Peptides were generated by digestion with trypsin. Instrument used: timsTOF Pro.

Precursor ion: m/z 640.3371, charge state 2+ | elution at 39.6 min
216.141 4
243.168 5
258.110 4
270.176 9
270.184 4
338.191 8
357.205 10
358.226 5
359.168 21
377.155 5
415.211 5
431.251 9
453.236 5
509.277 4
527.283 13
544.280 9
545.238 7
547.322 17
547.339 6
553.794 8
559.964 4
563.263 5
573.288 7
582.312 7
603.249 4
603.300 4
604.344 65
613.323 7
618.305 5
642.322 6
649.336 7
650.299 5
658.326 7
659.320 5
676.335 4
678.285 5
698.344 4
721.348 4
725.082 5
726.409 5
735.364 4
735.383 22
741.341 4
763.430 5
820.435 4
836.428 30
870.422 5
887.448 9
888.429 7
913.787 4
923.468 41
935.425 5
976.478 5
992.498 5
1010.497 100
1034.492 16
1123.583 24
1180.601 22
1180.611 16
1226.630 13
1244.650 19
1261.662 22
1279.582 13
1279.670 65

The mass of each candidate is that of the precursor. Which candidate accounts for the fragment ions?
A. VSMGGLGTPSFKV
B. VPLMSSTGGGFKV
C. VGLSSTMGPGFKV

Answer: C

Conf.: 0.99
Fragment matches: 270.184 b3, 453.236 y9-H2O++, 527.283 b6-H2O, 547.322 y5, 573.288 b12-NH3++, 604.344 y6, 658.326 b7-H2O, 676.335 b7, 735.383 y7, 836.428 y8, 923.468 y9, 992.498 y10-H2O, 1010.497 y10, 1034.492 b11, 1123.583 y11, 1180.601 y12, 1279.670 precursor